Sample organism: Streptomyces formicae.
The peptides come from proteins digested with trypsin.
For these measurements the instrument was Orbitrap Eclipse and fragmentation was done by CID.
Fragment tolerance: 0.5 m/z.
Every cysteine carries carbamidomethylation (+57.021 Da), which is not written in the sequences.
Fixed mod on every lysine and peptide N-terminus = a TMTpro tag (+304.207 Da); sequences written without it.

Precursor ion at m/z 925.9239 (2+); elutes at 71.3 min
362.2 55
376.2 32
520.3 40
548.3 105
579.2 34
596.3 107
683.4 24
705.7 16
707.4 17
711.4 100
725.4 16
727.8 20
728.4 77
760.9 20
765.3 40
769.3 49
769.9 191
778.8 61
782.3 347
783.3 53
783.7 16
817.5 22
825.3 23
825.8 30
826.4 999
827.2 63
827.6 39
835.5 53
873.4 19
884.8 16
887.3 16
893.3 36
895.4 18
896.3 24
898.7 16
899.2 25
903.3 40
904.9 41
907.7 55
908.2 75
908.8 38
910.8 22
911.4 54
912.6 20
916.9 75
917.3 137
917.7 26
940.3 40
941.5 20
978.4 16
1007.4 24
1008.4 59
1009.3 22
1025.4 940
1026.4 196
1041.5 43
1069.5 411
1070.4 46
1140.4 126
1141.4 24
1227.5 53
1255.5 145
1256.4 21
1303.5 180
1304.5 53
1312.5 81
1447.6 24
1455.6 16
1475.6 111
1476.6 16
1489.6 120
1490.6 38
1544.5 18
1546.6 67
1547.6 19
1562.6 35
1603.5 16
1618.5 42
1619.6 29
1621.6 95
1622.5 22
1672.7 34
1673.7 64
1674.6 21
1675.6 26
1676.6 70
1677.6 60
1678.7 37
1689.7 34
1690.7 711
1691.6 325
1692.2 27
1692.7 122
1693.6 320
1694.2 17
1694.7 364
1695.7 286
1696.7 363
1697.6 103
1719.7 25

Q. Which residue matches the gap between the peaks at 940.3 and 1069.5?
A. A difference of 129.2 is observed; it matches glutamate (E), residue mass 129.0.

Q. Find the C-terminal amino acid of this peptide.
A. R, that is, arginine.

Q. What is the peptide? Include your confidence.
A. {"GWYDNEWGYSNR": 0.99}

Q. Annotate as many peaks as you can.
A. 362.2 b1, 376.2 y3, 520.3 a2, 548.3 b2, 579.2 y5-NH3, 596.3 y5, 683.4 a3, 711.4 b3, 765.3 y6-NH3, 782.3 y6, 783.3 y6 M+1, 826.4 b4, 827.2 b4 M+1, 893.3 y7-H2O, 911.4 y7, 916.9 prec-H2O++, 940.3 b5, 941.5 b5 M+1, 1007.4 y8-H2O, 1008.4 y8-NH3, 1009.3 y8-NH3 M+1, 1025.4 y8, 1026.4 y8 M+1, 1041.5 a6, 1069.5 b6, 1070.4 b6 M+1, 1140.4 y9, 1141.4 y9 M+1, 1255.5 b7, 1256.4 b7 M+1, 1303.5 y10, 1304.5 y10 M+1, 1312.5 b8, 1447.6 a9, 1475.6 b9, 1476.6 b9 M+1, 1489.6 y11, 1490.6 y11 M+1, 1562.6 b10, 1676.6 b11, 1677.6 b11 M+1

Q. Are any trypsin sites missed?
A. There are none.

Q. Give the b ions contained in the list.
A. b1, b2, b3, b4, b5, b6, b7, b8, b9, b10 and b11.

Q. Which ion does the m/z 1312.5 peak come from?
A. m/z 1312.5 is due to b8, that is, the first 8 residues (GWYDNEWG), charge 1+.

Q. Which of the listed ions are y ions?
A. y3, y5, y6, y7, y8, y9, y10 and y11.